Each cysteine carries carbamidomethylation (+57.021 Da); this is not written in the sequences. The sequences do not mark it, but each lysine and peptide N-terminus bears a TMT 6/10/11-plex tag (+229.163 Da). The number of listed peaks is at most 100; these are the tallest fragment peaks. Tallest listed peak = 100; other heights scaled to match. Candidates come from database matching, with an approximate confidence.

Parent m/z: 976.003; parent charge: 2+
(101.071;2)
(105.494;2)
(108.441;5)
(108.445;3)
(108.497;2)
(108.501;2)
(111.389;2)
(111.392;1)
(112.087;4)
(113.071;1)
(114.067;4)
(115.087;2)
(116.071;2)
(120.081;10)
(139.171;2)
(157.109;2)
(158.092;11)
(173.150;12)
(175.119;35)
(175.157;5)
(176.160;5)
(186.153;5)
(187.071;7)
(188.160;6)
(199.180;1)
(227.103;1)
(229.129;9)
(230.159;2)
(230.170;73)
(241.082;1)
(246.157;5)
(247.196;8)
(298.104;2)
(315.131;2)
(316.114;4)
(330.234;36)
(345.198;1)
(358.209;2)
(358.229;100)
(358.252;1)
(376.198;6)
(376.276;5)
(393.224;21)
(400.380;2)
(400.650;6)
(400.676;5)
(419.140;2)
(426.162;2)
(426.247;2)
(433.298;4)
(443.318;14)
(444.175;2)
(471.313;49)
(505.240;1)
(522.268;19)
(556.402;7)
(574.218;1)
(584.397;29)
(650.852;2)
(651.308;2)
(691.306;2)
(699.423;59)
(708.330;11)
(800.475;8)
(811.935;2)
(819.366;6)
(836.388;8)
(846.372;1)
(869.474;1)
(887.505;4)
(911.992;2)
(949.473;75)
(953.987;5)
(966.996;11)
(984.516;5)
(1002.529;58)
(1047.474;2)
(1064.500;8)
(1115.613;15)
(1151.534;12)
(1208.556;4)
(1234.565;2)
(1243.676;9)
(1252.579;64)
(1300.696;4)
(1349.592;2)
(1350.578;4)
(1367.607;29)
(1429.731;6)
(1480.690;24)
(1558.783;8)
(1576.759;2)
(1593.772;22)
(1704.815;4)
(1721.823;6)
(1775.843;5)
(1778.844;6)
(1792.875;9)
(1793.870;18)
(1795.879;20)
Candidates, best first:
1. QLLDTSDIQGEEFAR, probability 0.99
Modifications: only the fixed ones | Calculated mass: 1949.9897 Da | Matched intensity: 83% | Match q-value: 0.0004 | Protein: Receptor-interacting serine/threonine-protein kinase 2 (Ripk2, A6IIB5) | Protein positions: 488-502
Peaks accounted for: 101.07: imm(Q); 112.09: imm(R-NH3); 120.08: imm(F); 157.11: y1-H2O; 158.09: y1-NH3; 175.12: y1; 187.07: int GE; 229.13: y2-NH3; 230.17: whole tag; 246.16: y2; 298.10: int GEE-H2O; 315.13: int QGE; 316.11: int GEE; 330.23: a1; 358.23: b1; 376.20: y3-NH3; 393.22: y3; 419.14: int DTSD; 443.32: a2; 444.18: int QGEE; 471.31: b2; 505.24: y4-NH3; 522.27: y4; 556.40: a3; 584.40: b3; 651.31: y5; 691.31: y6-NH3; 699.42: b4; 708.33: y6; 800.48: b5; 819.37: y7-NH3; 836.39: y7; 887.51: b6; 949.47: y8; 967.00: precursor-H2O++; 984.52: b7-H2O; 1002.53: b7; 1047.47: y9-NH3; 1064.50: y9; 1115.61: b8; 1151.53: y10; 1234.57: y11-H2O; 1243.68: b9; 1252.58: y11; 1300.70: b10; 1349.59: y12-H2O; 1350.58: y12-NH3; 1367.61: y12; 1429.73: b11; 1480.69: y13; 1558.78: b12; 1576.76: y14-NH3; 1593.77: y14

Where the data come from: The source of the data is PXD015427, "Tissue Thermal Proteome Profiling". Sample from Rattus norvegicus. The protease here was trypsin. The instrument in this experiment was Q Exactive; ions were fragmented by HCD.